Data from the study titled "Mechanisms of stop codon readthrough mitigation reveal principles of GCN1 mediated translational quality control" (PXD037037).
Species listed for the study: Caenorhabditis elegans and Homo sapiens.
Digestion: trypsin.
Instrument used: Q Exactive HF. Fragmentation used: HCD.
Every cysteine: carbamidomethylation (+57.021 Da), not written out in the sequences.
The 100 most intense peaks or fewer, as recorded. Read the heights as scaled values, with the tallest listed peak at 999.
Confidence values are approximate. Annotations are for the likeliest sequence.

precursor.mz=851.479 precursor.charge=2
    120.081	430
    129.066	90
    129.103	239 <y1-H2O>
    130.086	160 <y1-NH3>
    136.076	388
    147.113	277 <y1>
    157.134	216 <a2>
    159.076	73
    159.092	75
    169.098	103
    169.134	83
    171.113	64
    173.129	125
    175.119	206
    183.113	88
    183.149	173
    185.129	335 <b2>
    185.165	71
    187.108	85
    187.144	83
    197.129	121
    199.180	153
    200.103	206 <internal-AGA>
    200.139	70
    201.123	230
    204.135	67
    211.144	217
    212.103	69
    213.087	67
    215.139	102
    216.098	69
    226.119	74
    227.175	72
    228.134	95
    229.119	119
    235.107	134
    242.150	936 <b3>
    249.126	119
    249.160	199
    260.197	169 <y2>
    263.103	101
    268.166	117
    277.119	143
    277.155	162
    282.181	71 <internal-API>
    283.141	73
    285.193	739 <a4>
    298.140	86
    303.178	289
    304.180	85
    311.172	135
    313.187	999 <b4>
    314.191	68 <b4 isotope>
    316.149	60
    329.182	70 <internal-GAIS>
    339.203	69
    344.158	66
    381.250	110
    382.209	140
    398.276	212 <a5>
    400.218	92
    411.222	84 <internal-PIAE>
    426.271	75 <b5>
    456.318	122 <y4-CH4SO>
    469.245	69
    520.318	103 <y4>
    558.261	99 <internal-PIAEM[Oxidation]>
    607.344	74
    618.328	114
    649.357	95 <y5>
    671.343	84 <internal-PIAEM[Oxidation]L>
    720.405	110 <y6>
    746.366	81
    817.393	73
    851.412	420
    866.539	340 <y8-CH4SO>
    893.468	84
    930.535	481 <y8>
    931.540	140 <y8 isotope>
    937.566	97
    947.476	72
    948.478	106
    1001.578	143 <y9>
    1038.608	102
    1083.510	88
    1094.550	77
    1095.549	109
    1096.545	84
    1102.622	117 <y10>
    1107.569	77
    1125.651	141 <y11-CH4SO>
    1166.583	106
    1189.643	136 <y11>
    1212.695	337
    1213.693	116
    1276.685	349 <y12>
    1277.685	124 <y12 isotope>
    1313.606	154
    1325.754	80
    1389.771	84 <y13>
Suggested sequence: LAGAISSTAPIAEM[Oxidation]LIK (99%)
PTMs: oxidation on M14; Elemental formula: C75H132N18O24S; Explained intensity: 47%; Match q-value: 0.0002; Neutral mass: 1700.943 Da